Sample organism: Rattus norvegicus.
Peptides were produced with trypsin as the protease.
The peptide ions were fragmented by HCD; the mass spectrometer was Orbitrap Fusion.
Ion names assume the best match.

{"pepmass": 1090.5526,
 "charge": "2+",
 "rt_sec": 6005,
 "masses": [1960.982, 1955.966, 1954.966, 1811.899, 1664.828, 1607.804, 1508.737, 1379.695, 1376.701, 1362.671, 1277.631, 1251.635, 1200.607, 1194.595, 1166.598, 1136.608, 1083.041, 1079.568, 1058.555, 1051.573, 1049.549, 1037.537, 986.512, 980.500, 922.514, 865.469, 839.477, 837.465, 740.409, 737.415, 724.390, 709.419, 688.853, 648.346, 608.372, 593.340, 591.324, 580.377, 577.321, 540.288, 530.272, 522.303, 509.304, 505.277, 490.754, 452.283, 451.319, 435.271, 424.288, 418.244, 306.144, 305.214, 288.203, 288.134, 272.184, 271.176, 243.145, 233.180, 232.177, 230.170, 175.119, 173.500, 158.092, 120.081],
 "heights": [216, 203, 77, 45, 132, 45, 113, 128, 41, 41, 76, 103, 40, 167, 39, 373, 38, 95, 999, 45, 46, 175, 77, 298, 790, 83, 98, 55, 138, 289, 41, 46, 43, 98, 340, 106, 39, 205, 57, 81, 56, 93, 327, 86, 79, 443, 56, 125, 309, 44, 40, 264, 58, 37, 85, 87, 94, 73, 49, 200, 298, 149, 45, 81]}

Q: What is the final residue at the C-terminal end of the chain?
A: R, arginine.

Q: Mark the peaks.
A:
mz,ion
175.119,y1 +R
288.203,y2 +I
435.271,y3 +F
522.303,y4 +S
593.340,y5 +A
740.409,y6 +F
839.477,y7 +V
986.512,y8 +M[Oxidation]
1200.607,y10 +VD
452.283,b1 +[TMTpro]-F
509.304,b2 +G
608.372,b3 +V
737.415,b4 +E
865.469,b5 +Q
980.500,b6 +D
1079.568,b7 +V
1194.595,b8 +D
158.092,y1-NH3
271.176,y2-NH3
418.244,y3-NH3
505.277,y4-NH3
922.514,y8-CH4SO
1037.537,y9-CH4SO
1136.608,y10-CH4SO
1251.635,y11-CH4SO
1379.695,y12-CH4SO
1508.737,y13-CH4SO
1607.804,y14-CH4SO
1664.828,y15-CH4SO
1277.631,b9-CH4SO
1376.701,b10-CH4SO
424.288,a1
580.377,a3
709.419,a4
1051.573,a7
1166.598,a8
1058.555,parent-CH4SO++
288.134,internal FAS-H2O
306.144,internal FAS
120.081,Imm-F
305.214,intact tag

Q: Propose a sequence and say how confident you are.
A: [TMTpro]-FGVEQDVDM[Oxidation]VFASFIR (99%)